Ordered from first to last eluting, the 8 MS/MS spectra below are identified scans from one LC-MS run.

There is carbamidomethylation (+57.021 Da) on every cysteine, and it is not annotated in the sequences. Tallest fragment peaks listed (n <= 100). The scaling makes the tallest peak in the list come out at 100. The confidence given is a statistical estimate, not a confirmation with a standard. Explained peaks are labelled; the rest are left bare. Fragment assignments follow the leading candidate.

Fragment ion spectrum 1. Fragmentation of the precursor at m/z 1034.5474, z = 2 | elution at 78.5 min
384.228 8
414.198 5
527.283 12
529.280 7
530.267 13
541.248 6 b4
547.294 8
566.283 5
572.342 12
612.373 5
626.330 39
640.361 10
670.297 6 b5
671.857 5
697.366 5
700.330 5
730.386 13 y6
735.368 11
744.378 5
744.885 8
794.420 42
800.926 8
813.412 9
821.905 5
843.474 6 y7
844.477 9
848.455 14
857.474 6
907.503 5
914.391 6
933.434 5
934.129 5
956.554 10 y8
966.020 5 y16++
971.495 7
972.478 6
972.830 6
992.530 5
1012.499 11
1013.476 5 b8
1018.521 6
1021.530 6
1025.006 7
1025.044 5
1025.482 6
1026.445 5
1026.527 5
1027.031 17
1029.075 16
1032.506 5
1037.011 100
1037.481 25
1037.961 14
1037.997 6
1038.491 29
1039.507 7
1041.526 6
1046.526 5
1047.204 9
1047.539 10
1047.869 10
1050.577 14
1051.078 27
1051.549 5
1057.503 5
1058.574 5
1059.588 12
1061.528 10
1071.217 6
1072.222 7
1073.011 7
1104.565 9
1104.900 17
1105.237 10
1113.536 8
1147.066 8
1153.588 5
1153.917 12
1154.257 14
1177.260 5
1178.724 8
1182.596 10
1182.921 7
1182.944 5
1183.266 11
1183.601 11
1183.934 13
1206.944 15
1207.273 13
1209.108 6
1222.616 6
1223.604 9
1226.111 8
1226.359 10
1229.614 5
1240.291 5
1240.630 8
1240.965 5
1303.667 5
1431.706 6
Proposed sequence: HQQFETELVLLAQDIQR, probability 90%

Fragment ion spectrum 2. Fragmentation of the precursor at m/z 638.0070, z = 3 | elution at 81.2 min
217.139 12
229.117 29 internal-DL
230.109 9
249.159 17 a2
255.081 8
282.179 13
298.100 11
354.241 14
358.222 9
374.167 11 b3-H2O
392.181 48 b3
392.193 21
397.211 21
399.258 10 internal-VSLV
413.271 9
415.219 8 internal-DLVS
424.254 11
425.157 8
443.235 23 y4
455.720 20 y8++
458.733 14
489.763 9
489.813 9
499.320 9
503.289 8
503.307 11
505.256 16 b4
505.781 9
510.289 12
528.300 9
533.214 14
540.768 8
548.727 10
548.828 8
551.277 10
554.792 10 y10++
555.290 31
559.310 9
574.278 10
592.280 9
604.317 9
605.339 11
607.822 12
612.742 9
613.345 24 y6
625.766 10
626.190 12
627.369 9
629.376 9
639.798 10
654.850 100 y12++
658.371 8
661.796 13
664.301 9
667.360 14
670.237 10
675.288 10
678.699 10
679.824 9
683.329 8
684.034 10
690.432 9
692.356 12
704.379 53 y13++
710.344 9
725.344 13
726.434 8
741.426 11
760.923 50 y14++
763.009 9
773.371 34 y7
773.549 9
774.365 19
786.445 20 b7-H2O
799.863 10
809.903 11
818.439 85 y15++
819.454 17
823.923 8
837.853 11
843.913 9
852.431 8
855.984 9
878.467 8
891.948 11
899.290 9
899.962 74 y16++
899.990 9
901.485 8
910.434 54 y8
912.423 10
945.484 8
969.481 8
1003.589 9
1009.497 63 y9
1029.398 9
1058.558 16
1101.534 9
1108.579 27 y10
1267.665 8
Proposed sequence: IYDLVSLVVHCGIGPNR, probability 99%

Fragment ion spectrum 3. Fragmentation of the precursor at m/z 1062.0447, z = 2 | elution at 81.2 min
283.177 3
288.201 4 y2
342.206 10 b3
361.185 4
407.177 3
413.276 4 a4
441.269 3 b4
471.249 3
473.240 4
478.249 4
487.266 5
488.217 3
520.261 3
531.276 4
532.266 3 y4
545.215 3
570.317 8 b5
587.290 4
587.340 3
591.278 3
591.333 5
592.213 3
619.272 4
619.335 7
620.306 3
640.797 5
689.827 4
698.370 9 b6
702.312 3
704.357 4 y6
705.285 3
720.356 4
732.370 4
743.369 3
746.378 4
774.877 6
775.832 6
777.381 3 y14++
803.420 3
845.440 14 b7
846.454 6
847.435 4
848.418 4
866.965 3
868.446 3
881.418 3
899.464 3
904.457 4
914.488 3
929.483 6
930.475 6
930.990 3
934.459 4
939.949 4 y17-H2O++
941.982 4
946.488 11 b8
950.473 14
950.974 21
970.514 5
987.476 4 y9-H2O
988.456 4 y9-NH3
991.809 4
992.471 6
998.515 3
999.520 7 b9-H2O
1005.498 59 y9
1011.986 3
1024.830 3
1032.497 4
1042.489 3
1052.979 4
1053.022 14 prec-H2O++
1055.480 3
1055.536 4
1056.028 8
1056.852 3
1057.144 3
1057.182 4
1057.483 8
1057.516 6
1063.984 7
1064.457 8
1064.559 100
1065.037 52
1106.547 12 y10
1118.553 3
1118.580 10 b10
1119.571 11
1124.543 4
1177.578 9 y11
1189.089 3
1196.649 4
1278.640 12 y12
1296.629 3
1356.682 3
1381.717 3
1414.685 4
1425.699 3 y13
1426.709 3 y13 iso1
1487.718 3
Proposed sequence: IIDVEQFTATPGFTAEDLR, probability 99%

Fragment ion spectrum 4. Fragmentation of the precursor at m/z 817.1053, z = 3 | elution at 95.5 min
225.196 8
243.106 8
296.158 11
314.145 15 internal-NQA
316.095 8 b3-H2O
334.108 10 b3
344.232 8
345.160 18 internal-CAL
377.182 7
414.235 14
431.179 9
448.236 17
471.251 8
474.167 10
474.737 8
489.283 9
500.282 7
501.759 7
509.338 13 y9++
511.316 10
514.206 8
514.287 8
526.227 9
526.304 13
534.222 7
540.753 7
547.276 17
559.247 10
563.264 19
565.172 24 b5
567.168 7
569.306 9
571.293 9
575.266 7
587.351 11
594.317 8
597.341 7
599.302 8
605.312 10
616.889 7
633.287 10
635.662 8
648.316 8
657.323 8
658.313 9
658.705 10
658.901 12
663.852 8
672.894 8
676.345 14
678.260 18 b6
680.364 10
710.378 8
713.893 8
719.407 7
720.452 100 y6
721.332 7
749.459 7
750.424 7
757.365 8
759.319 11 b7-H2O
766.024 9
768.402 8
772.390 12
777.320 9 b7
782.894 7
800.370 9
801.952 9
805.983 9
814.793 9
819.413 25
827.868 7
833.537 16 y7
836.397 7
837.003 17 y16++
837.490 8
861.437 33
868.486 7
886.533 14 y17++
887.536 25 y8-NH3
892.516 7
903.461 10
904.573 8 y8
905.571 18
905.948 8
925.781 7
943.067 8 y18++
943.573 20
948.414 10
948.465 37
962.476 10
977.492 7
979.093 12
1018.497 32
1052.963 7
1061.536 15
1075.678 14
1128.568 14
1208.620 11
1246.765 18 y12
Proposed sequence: ADM[Oxidation]CALVNQALATGLAIPIHVVR, probability 90%
Probably co-isolated: QIFLLTDGEISNVDQVLDLCR, charge 3, m/z 816.76; its peaks: y3 448.236, y4 563.264, y5 676.345, y8 1018.497

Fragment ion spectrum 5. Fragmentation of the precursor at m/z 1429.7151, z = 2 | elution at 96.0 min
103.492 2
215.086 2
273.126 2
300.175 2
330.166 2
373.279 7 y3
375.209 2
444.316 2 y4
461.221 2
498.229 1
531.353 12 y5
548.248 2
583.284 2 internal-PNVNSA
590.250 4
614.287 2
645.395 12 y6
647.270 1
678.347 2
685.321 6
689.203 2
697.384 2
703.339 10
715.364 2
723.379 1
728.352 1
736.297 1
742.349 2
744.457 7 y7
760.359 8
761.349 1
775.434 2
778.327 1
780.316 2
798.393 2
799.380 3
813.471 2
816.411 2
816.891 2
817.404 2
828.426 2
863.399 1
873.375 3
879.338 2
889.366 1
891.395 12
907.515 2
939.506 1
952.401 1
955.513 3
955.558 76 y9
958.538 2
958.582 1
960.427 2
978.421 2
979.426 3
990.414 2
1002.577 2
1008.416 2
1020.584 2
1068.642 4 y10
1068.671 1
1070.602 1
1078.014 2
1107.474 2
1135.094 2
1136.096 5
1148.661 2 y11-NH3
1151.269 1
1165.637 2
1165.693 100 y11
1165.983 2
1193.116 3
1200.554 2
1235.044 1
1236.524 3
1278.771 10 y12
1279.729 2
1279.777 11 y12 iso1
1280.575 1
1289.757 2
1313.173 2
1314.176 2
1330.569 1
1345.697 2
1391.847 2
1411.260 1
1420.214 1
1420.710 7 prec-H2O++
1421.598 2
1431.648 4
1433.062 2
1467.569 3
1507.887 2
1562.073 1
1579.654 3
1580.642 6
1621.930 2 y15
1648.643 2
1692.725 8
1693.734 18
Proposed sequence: [Acetyl]-M[Oxidation]LEDLGM[Oxidation]DEEEDVIPLPNVNSAILK, probability 90%

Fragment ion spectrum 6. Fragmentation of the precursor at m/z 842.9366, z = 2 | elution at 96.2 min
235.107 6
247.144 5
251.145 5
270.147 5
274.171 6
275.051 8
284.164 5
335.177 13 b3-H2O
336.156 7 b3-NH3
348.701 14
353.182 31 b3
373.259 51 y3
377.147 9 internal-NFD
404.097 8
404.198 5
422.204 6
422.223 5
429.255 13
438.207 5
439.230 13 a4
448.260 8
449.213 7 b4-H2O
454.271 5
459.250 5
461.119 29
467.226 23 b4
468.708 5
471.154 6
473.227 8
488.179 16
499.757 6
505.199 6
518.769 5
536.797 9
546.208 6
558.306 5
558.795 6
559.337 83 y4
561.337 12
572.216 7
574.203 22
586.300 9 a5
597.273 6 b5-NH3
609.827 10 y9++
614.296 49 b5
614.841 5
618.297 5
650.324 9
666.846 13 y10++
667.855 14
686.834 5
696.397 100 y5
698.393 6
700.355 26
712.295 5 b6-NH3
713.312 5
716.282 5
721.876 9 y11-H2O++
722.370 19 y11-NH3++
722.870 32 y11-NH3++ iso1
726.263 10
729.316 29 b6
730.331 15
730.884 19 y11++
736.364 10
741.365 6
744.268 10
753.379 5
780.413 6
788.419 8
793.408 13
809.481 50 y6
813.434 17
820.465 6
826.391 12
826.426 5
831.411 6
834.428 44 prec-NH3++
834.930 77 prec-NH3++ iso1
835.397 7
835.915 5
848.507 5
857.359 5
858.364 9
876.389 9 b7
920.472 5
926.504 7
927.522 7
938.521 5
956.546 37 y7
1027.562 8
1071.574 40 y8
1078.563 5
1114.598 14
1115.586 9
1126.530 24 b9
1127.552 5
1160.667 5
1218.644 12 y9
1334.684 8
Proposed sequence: [Gln->pyro-Glu]-QIQNFDFLHWVVR, probability 99%

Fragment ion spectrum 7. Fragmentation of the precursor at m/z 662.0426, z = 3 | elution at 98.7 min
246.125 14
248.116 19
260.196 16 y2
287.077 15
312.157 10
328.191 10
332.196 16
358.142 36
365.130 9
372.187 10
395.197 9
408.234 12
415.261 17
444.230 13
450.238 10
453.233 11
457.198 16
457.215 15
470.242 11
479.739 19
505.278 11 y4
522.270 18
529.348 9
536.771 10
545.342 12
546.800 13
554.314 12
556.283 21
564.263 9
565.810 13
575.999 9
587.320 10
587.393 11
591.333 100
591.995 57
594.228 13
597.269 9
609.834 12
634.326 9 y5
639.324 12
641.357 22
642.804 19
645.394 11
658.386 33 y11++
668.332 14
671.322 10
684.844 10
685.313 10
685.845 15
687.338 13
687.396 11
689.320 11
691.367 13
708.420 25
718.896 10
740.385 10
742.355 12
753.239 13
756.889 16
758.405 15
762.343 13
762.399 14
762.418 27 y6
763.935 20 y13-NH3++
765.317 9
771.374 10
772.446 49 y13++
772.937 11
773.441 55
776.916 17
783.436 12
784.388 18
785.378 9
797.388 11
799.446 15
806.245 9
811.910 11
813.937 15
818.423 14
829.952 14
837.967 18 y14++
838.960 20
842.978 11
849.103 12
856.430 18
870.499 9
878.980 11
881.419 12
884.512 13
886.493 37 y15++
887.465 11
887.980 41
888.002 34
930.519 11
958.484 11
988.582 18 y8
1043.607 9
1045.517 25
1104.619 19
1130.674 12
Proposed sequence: LVPMEVVLDLLKENMIK, probability 90%

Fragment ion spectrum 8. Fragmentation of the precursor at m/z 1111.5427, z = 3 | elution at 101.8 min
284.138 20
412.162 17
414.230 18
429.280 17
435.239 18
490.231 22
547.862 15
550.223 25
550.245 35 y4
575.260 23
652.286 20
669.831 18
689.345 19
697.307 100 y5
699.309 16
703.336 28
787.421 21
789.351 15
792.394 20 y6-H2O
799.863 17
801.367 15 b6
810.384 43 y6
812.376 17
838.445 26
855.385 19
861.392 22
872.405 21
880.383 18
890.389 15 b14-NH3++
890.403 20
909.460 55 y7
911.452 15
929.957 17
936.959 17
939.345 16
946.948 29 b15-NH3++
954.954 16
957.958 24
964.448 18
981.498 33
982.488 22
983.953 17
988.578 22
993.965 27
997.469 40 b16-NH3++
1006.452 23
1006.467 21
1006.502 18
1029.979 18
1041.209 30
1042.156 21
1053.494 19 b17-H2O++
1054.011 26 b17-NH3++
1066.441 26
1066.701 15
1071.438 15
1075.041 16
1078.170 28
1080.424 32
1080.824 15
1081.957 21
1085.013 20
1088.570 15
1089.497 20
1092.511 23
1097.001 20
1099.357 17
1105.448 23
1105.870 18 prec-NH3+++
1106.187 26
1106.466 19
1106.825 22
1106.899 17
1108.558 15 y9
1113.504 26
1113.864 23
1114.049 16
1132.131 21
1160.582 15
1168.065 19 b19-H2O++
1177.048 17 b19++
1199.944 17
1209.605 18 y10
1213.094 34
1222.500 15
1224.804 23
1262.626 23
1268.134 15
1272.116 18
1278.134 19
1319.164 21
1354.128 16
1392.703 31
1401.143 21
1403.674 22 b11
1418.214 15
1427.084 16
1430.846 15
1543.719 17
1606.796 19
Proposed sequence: EEWKLDTLCDLYETLTITQAVIFCNTR, probability 90%

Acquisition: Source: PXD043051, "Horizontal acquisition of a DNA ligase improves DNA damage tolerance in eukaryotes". organism=Adineta vaga. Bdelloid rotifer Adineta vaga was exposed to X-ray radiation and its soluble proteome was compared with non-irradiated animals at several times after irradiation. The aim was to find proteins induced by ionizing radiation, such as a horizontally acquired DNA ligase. Recorded for this sample: material: whole animal soluble protein extract. The digestion used trypsin. These spectra were measured on timsTOF Pro.